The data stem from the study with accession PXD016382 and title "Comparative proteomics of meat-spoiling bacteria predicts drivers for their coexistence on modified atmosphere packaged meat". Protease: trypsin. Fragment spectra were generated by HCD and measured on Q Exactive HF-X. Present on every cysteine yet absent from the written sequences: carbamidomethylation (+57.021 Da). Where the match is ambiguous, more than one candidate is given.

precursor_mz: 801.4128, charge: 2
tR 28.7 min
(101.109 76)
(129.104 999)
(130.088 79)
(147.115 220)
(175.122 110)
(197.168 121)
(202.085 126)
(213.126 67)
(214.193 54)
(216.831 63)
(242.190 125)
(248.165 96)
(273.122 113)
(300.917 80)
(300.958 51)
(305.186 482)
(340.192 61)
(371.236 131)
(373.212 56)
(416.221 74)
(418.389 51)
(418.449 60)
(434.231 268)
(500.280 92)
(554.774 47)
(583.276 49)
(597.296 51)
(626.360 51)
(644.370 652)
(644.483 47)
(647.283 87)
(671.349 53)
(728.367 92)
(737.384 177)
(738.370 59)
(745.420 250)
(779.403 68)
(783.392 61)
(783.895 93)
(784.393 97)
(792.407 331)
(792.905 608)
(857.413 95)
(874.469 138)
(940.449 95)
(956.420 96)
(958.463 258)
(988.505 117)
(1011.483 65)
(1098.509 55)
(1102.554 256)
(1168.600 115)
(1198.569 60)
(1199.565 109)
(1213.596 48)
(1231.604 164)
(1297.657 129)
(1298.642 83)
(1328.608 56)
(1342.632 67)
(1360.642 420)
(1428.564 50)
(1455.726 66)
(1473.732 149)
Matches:
* KIEENNETPIEGTK [confident, 99%]
PTMs: none
Calculated monoisotopic mass: 1600.7944 Da
Intensity explained: 76%
Backbone bonds with an ion: 12 of 13
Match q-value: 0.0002
Precursor neutral mass: 1600.811 Da
Assignments: 129.10 -> y1-H2O, 644.37 -> y6, 792.91 -> parent-NH3(2+), 305.19 -> y3, 1360.64 -> y12, 792.41 -> parent-H2O(2+), 434.23 -> y4, 958.46 -> b8, 1102.55 -> y10, 745.42 -> y7, 147.12 -> y1, 1231.60 -> y11, 1473.73 -> y13, 874.47 -> y8, 371.24 -> b3, 1297.66 -> b11, 242.19 -> b2, 988.51 -> y9, 1168.60 -> b10, 248.17 -> y2, 857.41 -> b7, 940.45 -> b8-H2O, 500.28 -> b4, 728.37 -> b6, 130.09 -> y1-NH3, 101.11 -> a1, 416.22 -> y4-H2O, 1342.63 -> y12-H2O, 1455.73 -> b13, 340.19 -> int PIE, 373.21 -> y7(2+), 214.19 -> a2, 597.30 -> b5-NH3, 626.36 -> y6-H2O, 1213.60 -> y11-H2O